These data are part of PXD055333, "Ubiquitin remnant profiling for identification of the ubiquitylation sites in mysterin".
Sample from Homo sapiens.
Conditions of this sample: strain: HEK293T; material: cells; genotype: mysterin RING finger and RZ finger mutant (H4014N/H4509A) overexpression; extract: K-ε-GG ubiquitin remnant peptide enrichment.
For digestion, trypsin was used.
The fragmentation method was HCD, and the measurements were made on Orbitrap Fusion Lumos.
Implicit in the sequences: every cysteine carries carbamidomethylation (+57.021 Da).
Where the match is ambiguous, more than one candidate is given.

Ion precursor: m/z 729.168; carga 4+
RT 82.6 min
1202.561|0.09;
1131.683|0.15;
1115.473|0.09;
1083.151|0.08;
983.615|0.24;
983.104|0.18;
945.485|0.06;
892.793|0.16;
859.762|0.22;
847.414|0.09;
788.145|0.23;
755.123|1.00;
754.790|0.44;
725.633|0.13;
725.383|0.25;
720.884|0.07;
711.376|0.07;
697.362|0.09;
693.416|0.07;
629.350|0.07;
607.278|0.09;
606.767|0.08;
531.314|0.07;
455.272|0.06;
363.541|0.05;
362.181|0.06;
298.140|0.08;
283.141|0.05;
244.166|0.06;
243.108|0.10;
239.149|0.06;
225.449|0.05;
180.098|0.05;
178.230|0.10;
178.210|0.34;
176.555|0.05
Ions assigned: b3 (243.108) | y2 (244.166) | int. PAE (298.140) | y9-H2O²⁺ (455.272) | y21³⁺ (754.790) | y21³⁺ 13C (755.123) | y18²⁺ (983.104) | y18²⁺ 13C (983.615) | y20²⁺ (1083.151) | y21²⁺ (1131.683)
Proposed peptide: AGNFYVPAEPKLAFVIRIRGINGVSPK (prob. 60%)